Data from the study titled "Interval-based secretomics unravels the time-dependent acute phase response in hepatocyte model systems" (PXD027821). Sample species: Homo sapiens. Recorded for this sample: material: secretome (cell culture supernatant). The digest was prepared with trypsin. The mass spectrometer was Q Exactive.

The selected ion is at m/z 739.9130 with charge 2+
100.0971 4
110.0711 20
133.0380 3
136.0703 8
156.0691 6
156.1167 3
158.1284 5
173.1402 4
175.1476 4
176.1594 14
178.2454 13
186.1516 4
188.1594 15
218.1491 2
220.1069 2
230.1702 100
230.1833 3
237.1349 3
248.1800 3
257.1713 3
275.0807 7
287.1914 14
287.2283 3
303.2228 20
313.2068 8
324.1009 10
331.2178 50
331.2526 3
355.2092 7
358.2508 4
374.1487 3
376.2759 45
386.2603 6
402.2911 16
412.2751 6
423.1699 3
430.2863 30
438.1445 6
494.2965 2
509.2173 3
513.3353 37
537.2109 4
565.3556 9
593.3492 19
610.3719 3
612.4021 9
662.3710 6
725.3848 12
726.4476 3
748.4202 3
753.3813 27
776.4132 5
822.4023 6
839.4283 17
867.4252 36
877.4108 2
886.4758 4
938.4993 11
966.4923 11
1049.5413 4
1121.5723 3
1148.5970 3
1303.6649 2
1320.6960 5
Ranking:
1. [+229.1629]-TVYC[+57.0215]NVHK[+229.1629] | confident
Elemental formula: C60[13C]8H109N15[15N]2O17S
Monoisotopic mass: 1477.8117 Da
Mass error: -0.2 ppm
Cleavages seen: 7 of 7
Source protein: Transcription intermediary factor 1-beta (TRIM28, Q13263)
Protein positions: 206-213
Measured neutral mass: 1477.811 Da
Order taken from the database: none
Ions assigned: 230.1702 (cleaved tag) | 331.2178 (b1) | 376.2759 (y1) | 513.3353 (y2) | 867.4252 (b5) | 430.2863 (b2) | 753.3813 (b4) | 110.0711 (immonium H) | 303.2228 (a1) | 593.3492 (b3) | 839.4283 (a5) | 402.2911 (a2) | 725.3848 (a4) | 938.4993 (a6) | 966.4923 (b6) | 324.1009 (YC[+57.0215] internal) | 612.4021 (y3) | 565.3556 (a3) | 355.2092 (y4-NH3++) | 275.0807 (C[+57.0215]N internal) | 438.1445 (YC[+57.0215]N internal) | 412.2751 (b2-H2O) | 886.4758 (y5) | 1049.5413 (y6) | 537.2109 (VYC[+57.0215]N internal) | 237.1349 (VH internal) | 374.1487 (C[+57.0215]NV internal) | 726.4476 (y4) | 423.1699 (VYC[+57.0215] internal)